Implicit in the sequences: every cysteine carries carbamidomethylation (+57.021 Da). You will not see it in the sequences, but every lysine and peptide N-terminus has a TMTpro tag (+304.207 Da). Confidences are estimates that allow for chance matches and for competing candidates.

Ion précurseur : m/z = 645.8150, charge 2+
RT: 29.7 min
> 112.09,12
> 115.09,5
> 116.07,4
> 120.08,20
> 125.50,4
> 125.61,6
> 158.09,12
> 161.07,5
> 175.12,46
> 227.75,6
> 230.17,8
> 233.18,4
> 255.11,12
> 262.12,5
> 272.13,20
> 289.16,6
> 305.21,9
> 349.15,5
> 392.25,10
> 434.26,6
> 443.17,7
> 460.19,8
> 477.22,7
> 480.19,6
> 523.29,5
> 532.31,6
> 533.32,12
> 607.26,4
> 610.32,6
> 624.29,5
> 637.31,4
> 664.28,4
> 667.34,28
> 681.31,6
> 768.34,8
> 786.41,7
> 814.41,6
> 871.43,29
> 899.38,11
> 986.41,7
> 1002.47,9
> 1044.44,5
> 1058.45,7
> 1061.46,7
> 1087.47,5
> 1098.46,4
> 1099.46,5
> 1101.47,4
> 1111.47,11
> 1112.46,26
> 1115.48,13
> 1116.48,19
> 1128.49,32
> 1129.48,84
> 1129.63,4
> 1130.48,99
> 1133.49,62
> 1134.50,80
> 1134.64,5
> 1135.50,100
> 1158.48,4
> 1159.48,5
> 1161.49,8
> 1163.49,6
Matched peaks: 175.12 [y1 +R] | 289.16 [y2 +N] | 477.22 [y4 +GM] | 624.29 [y5 +F] | 681.31 [y6 +G] | 768.34 [y7 +S] | 899.38 [y8 +M] | 392.25 [b1 +S] | 523.29 [b2 +M] | 610.32 [b3 +S] | 667.34 [b4 +G] | 814.41 [b5 +F] | 871.43 [b6 +G] | 1002.47 [b7 +M] | 158.09 [y1-NH3] | 272.13 [y2-NH3] | 460.19 [y4-NH3] | 607.26 [y5-NH3] | 664.28 [y6-NH3] | 786.41 [a5] | 262.12 [int. GFG] | 349.15 [int. SGFG] | 112.09 [imm R-NH3] | 120.08 [imm F] | 305.21 [whole tag]
Likeliest peptide: SMSGFGMNR (prob. 99%)
Modifications: only the fixed ones
Molecular formula: C47[13C]7H88N14[15N]2O16S2
Monoisotopic mass: 1289.6181 Da
Mass error: -2.1 ppm
Bonds covered: 8 of 8
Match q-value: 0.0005
Protein's organism: Homo sapiens
Observed mass: 1289.615 Da
Residues the ladder does not order: none

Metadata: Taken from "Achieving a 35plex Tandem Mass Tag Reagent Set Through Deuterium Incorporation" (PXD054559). The biological source of the sample is Homo sapiens. Recorded for this sample: material: cells. The digestion used trypsin. Fragmentation: HCD.